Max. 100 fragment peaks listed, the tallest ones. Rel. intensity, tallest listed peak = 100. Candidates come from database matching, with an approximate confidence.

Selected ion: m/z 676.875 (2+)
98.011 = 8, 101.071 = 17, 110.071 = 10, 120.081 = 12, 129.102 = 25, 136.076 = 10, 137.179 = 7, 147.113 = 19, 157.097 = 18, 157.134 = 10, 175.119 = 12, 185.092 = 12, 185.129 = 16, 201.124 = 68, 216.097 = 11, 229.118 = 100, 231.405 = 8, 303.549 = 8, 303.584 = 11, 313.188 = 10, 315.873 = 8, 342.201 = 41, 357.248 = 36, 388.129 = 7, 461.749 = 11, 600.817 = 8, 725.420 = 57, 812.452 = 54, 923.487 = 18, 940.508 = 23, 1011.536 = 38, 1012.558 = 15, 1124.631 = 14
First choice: DILAQSPAAEPLK
Confidence in the match: 99%
Lower-ranked matches: n/a
Elemental formula: C60H101N15O20; Matched intensity: 83%; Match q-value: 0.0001; Source protein: Laminin subunit beta-1 (LAMB1, F1MNT4); Position in protein: 1232-1244; Organism: Bos taurus; Observed mass: 1351.735 Da; Order not shown by the fragments: D1-I2, P7-E10, P11-L12
Fragment annotation: 147.113 [y1 +K], 357.248 [y3 +PL], 725.420 [y7], 812.452 [y8 +S], 940.508 [y9 +Q], 1011.536 [y10 +A], 1124.631 [y11 +L], 229.118 [b2 +DI], 342.201 [b3 +L], 129.102 [y1-H2O], 923.487 [y9-NH3], 461.749 [y9-H2O^2], 201.124 [a2], 157.097 [int(SP-CO)], 157.134 [int(LA-CO)], 185.092 [int(SP)], 185.129 [int(LA)], 216.097 [int(QS)], 313.188 [int(LAQ)], 101.071 [immonium Q]

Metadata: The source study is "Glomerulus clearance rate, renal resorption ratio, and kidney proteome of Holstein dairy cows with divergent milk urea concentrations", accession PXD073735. The biological source of the sample is Bos taurus. Sample details: strain: German Holstein; material: kidney cortex and medulla; medium: total mixed ration, 15% crude protein. The enzyme used for digestion was trypsin. The spectra were recorded on Q Exactive HF.